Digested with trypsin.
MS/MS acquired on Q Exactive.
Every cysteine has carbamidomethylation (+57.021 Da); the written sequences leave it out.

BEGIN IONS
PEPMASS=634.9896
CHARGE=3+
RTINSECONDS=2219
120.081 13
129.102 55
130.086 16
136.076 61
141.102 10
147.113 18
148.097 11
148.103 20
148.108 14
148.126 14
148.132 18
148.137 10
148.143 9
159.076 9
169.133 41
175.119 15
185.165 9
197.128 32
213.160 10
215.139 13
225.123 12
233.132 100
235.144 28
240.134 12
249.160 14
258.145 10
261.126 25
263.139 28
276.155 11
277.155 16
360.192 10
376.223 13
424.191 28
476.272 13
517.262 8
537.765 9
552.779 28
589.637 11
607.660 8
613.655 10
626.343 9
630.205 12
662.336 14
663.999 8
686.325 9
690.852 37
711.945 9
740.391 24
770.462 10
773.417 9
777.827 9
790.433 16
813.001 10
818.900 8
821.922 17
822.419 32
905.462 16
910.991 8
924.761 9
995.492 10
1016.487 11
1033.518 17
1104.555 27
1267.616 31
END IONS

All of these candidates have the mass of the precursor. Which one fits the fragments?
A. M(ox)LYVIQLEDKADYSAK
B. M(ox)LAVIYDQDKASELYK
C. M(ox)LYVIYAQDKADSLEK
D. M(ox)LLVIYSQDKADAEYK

Option C.

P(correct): 99%
Fragment annotation: 129.102 is y1-H2O | 130.086 is y1-NH3 | 136.076 is immonium Y | 147.113 is y1 | 185.165 is internal-VI-CO | 197.128 is b2-CH4SO | 213.160 is internal-VI | 233.132 is a2 | 235.144 is internal-YV-CO | 249.160 is internal-LY-CO | 258.145 is y2-H2O | 261.126 is b2 | 263.139 is internal-YV | 276.155 is y2 | 277.155 is internal-LY | 360.192 is b3-CH4SO | 376.223 is internal-LYV | 424.191 is b3 | 476.272 is y4 | 517.262 is y9^2 | 552.779 is y10^2 | 613.655 is precursor-CH4SO^3 | 662.336 is y6 | 690.852 is y12^2 | 740.391 is y13^2 | 790.433 is y7 | 821.922 is y14^2 | 822.419 is y14^2 13C | 905.462 is y8 | 1016.487 is y9-NH3 | 1033.518 is y9 | 1104.555 is y10 | 1267.616 is y11